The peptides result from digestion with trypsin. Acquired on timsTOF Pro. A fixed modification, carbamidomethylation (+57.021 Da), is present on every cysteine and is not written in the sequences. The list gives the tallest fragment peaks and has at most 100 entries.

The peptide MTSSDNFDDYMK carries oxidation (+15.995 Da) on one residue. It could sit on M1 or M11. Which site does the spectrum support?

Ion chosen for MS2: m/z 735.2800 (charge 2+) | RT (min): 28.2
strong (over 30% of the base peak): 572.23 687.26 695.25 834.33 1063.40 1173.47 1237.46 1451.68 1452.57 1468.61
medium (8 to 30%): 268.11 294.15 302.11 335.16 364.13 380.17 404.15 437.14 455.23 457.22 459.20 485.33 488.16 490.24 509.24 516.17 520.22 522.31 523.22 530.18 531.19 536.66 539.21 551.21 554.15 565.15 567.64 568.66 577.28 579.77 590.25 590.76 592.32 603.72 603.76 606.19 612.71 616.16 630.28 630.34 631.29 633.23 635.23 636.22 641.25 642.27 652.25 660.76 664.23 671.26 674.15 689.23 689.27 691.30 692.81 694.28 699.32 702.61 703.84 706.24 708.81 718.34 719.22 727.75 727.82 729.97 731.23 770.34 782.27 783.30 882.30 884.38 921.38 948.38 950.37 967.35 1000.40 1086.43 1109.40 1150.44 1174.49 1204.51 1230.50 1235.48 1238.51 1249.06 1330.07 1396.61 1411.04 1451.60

Position of the modification: M11. Written out: MTSSDNFDDYM(ox)K. y5 at 687.26, y6 at 834.33 and y10 at 1237.46: consistent with M11, not with M1.

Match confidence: high, 99%
Peaks accounted for: y2 (294.15); y3 (457.22); y4 (572.23); y5 (687.26); y6 (834.33); y7 (948.38); y8 (1063.40); y9 (1150.44); y10 (1237.46); b6 (636.22); b7 (783.30); y6-CH4SO (770.34); y9-CH4SO (1086.43); y10-CH4SO (1173.47); y11-H2O++ (660.76); b3-H2O (302.11)